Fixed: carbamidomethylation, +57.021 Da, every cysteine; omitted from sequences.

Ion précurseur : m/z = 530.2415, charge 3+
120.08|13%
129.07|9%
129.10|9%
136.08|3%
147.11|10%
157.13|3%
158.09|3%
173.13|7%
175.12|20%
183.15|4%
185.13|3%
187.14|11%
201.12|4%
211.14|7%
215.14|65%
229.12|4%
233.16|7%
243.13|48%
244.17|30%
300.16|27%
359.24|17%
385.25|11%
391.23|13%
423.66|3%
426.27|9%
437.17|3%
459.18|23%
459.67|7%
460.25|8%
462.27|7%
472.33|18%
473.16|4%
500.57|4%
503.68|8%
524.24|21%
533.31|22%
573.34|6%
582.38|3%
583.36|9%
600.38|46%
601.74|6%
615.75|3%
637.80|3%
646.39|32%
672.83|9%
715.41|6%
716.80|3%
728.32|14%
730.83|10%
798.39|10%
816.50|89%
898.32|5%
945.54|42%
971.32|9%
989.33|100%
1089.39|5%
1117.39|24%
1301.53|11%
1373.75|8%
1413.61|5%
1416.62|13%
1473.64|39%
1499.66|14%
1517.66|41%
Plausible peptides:
* AGGECLTFDQLALR, carrying a calcium ion in place of two protons (+37.947 Da) at an undetermined site | 0.90
Peak labels:
120.08|13% <imm. F>
129.07|9% <b2>
129.10|9% <?>
136.08|3% <?>
147.11|10% <?>
157.13|3% <?>
158.09|3% <a3>
173.13|7% <?>
175.12|20% <y1>
183.15|4% <?>
185.13|3% <?>
187.14|11% <?>
201.12|4% <?>
211.14|7% <?>
215.14|65% <?>
229.12|4% <?>
233.16|7% <?>
243.13|48% <?>
244.17|30% <?>
300.16|27% <?>
359.24|17% <y3>
385.25|11% <?>
391.23|13% <?>
423.66|3% <?>
426.27|9% <internal QLAL>
437.17|3% <?>
459.18|23% <?>
459.67|7% <?>
460.25|8% <?>
462.27|7% <?>
472.33|18% <y4>
473.16|4% <?>
500.57|4% <?>
503.68|8% <?>
524.24|21% <parent-H2O(3+)>
533.31|22% <?>
573.34|6% <?>
582.38|3% <?>
583.36|9% <y5-NH3>
600.38|46% <y5>
601.74|6% <?>
615.75|3% <?>
637.80|3% <?>
646.39|32% <?>
672.83|9% <?>
715.41|6% <y6>
716.80|3% <?>
728.32|14% <?>
730.83|10% <y12(2+)>
798.39|10% <?>
816.50|89% <?>
898.32|5% <?>
945.54|42% <?>
971.32|9% <b9-H2O>
989.33|100% <b9>
1089.39|5% <a10>
1117.39|24% <b10>
1301.53|11% <?>
1373.75|8% <?>
1413.61|5% <?>
1416.62|13% <?>
1473.64|39% <?>
1499.66|14% <y13-H2O>
1517.66|41% <y13>

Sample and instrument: Sample origin: Arabidopsis thaliana. The sample: strain: Col-0; material: root; treatment: biotin 150 µM, 1 h; extract: streptavidin pull-down of biotinylated proteins. Proteolysis: trypsin. Mass spectrometer: Q Exactive HF. Fragments with a clear isotope pattern were recalculated as singly charged ions.